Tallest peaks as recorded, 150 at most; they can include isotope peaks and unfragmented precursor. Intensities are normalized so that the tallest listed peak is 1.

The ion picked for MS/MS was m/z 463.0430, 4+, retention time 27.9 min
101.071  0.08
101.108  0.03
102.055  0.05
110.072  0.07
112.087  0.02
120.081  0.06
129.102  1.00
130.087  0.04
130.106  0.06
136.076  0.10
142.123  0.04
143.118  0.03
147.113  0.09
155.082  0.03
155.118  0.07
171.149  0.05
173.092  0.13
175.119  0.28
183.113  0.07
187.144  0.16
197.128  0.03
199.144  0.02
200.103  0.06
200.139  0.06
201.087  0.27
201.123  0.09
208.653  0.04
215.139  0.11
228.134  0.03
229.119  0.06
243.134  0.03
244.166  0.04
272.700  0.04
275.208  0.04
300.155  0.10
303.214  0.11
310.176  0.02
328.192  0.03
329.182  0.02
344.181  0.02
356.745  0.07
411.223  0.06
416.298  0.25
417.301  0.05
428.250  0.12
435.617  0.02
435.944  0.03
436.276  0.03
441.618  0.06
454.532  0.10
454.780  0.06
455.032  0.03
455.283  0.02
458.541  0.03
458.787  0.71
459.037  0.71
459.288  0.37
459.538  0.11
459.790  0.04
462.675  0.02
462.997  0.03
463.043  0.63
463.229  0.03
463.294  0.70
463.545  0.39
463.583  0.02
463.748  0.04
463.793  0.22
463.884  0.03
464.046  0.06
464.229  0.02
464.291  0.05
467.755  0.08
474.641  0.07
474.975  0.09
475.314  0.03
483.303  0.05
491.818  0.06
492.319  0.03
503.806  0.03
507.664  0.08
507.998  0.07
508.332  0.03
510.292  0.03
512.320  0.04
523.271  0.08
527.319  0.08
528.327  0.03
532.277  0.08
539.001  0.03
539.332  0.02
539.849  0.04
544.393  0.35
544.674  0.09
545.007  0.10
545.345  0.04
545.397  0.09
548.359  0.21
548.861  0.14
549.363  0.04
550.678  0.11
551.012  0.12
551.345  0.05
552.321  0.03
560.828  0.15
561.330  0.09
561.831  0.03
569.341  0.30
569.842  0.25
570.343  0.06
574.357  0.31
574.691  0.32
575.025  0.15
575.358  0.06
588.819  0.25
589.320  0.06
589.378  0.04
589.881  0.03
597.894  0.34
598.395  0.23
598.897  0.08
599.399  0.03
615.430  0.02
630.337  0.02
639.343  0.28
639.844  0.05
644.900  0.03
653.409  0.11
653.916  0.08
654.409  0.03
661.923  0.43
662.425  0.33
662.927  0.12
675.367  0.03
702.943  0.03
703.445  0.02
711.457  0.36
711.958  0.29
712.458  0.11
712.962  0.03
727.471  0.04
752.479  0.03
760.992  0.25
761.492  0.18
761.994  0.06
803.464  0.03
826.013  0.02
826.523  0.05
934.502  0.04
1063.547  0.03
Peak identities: 101.071: imm. Q, 101.108: a1, 102.055: imm. E, 112.087: imm. R-NH3, 171.149: int(VV-CO), 173.092: int(AE-CO), 175.119: y1, 183.113: b2-NH3, 199.144: int(VV), 200.139: b2, 201.087: int(AE), 201.123: int(EV-CO), 208.653: y3(2+), 228.134: int(VQ), 229.119: int(EV), 272.700: y4(2+), 300.155: int(AEV), 303.214: y2, 328.192: b6(2+), 329.182: b3, 356.745: y6(2+), 411.223: b4-NH3, 416.298: y3, 417.301: y3+i, 428.250: b4, 441.618: y11(3+), 458.541: parent-H2O(4+), 458.787: parent-NH3(4+), 459.037: parent-NH3(4+)+i, 459.288: parent-NH3(4+)+2i, 459.538: parent-NH3(4+)+3i, 463.043: parent(4+), 463.294: parent(4+)+i, 463.545: parent(4+)+2i, 463.793: parent(4+)+3i, 474.641: y12(3+), 474.975: y12(3+)+i, 483.303: y8-NH3(2+), 491.818: y8(2+), 492.319: y8(2+)+i, 503.806: b9-NH3(2+), 507.664: y13(3+), 507.998: y13(3+)+i, 508.332: y13(3+)+2i, 510.292: b5-NH3, 512.320: b9(2+), 527.319: b5, 528.327: b5+i, 539.849: y9-NH3(2+), 544.393: y4, 548.359: y9(2+), 548.861: y9(2+)+i, 549.363: y9(2+)+2i, 550.678: y14(3+), 551.012: y14(3+)+i, 551.345: y14(3+)+2i, 560.828: b10-NH3(2+), 561.330: b10-NH3(2+)+i, 561.831: b10-NH3(2+)+2i, 569.341: b10(2+), 569.842: b10(2+)+i, 570.343: b10(2+)+2i, 574.357: y15(3+), 574.691: y15(3+)+i, 575.025: y15(3+)+2i, 575.358: y15(3+)+3i, 589.378: y10-NH3(2+), 589.881: y10-NH3(2+)+i, 597.894: y10(2+), 598.395: y10(2+)+i, 598.897: y10(2+)+2i, 599.399: y10(2+)+3i, 615.430: y5, 653.409: y11-NH3(2+), 653.916: y11-NH3(2+)+i, 661.923: y11(2+), 662.425: y11(2+)+i, 662.927: y11(2+)+2i, 702.943: y12-NH3(2+), 703.445: y12-NH3(2+)+i, 711.457: y12(2+), 711.958: y12(2+)+i, 712.458: y12(2+)+2i, 712.962: y12(2+)+3i, 752.479: y13-NH3(2+), 760.992: y13(2+), 761.492: y13(2+)+i, 761.994: y13(2+)+2i, 826.523: y7
Likeliest peptide: KAEVVQVIRNPAKLKR
Estimated confidence: 0.99
Modified residues: none
Formula: C82H149N27O21
Monoisotopic mass: 1848.1421 Da
Bonds covered: 15 of 15
Protein match: Coiled-coil domain-containing protein 86 (CCDC86, Q9H6F5)
Position in protein: 315-330
Order taken from the database: none

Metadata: Species: Homo sapiens. Recorded for this sample: strain: K562; material: nuclear fraction; extract: total protein; method: nanoLC-MS/MS Q Exactive Plus, data-dependent; fraction: unfractionated. The protease used was trypsin. Fragmentation used: HCD.